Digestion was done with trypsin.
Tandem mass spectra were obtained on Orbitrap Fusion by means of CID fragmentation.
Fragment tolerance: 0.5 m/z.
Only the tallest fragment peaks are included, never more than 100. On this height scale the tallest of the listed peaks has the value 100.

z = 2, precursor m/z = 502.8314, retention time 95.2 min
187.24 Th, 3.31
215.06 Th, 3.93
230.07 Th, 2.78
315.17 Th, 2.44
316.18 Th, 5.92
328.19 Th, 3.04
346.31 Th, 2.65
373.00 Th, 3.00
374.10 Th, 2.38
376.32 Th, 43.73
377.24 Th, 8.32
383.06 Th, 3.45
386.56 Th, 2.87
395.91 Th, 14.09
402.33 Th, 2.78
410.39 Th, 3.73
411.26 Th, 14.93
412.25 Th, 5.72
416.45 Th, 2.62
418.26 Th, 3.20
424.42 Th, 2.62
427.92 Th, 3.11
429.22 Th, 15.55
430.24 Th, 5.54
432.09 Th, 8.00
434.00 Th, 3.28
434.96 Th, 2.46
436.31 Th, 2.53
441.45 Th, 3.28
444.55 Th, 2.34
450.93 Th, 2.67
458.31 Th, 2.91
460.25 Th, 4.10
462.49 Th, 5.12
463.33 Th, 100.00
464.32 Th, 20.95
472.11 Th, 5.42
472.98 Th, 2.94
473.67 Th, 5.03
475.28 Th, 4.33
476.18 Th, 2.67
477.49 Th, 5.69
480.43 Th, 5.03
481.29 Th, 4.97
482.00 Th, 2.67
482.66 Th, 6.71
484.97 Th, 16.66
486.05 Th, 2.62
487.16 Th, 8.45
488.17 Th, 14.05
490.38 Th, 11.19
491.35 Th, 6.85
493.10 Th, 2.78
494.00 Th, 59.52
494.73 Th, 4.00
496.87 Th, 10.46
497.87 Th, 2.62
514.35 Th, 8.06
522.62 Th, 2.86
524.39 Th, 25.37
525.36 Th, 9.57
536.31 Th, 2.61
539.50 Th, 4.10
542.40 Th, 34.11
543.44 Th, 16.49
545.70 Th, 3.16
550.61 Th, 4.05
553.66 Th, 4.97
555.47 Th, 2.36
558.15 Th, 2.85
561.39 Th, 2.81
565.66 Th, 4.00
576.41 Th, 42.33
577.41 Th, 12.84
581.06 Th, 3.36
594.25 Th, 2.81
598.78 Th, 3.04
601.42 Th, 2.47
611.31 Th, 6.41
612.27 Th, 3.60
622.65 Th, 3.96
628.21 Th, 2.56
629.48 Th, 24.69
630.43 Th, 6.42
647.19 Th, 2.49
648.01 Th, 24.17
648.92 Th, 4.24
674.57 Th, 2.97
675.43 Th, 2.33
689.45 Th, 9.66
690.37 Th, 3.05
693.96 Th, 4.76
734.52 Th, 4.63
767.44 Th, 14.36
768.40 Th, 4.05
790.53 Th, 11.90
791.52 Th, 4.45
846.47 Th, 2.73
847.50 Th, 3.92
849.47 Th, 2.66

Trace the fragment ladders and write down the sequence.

Taking the precursor at m/z 502.8314 with its charge of 2+, we get a neutral mass of 1003.648 Da.

y ions, from the C-terminus, starting at water plus a proton (19.018):
y1 376.32: +357.30 = K(+229.16)
y2 463.33: +87.01 = S
y3 576.41: +113.08 = L/I
y4 689.45: +113.04 = L/I
y5 790.53: +101.08 = T
The whole peptide (MH+) lies 214.13 above the last y ion, matching tentatively D + V, or L/I + T, order unknown

b ions read from the N-terminal end; the starting point is a proton (1.007):
b(n) 316.18: +315.17 = tentatively E + W, order unknown
b(n) 429.22: +113.04 = L/I
b(n) 542.40: +113.18 = L/I
b(n) 629.48: +87.08 = S
From the last b ion to the whole peptide (MH+, less water): 357.16 = K(+229.16)

Sequence with mass gaps: (214.13 Da)TLLSK[TMT6plex]. Any L could be I.

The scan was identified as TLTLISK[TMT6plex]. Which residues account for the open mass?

TL weighs 214.132, for the gap of 214.13.
Total: 1003.648 Da calculated, 1003.648 Da from the precursor.

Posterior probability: 95%
Fragment ions:
a(2): 187.24
b(3): 316.18
y(1): 376.32
y(1) isotope: 377.24
y(5)^2: 395.91
b(4)-H2O: 411.26
b(4)-H2O isotope: 412.25
b(4): 429.22
b(4) isotope: 430.24
y(2): 463.33
y(2) isotope: 464.32
prec-H2O^2: 494.00
a(5): 514.35
b(5)-H2O: 524.39
b(5)-H2O isotope: 525.36
b(5): 542.40
b(5) isotope: 543.44
y(3): 576.41
y(3) isotope: 577.41
b(6): 629.48
b(6) isotope: 630.43
y(4): 689.45
y(4) isotope: 690.37
y(5): 790.53
y(5) isotope: 791.52